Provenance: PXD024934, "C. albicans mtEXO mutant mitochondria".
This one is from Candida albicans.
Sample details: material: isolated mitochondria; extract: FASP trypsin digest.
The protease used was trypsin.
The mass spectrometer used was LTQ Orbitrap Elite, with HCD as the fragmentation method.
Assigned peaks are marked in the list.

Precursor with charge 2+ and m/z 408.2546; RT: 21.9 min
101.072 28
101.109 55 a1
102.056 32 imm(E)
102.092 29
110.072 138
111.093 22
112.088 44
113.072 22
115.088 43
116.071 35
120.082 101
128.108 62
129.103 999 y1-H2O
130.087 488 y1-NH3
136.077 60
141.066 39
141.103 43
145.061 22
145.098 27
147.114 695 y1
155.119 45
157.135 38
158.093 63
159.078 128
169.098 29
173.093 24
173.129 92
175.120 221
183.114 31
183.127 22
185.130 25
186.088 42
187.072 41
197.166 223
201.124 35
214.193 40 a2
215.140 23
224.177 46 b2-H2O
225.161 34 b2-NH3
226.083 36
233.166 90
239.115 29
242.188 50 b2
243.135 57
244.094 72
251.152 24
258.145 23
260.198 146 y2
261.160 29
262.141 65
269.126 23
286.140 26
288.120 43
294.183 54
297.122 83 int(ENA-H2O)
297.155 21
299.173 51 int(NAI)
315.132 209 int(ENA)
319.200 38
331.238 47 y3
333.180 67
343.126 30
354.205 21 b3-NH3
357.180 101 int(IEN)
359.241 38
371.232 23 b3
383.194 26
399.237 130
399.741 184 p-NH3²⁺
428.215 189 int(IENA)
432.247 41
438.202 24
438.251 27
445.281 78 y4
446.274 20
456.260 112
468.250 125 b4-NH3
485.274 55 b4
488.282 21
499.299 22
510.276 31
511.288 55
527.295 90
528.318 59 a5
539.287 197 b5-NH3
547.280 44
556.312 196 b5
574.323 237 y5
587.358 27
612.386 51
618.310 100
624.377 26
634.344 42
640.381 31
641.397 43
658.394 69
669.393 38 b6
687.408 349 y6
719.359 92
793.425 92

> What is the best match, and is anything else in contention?
KIENAIK 99%

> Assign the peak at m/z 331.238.
At m/z 331.238 the ion is y3, which denotes the last 3 residues (AIK), charge 1+.

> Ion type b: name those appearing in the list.
b2, b3, b4, b5 and b6.

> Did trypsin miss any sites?
Missed cleavage count: 1; located after K1.

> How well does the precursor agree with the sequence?
The m/z calculates to 408.2529, so the error is +4.2 ppm.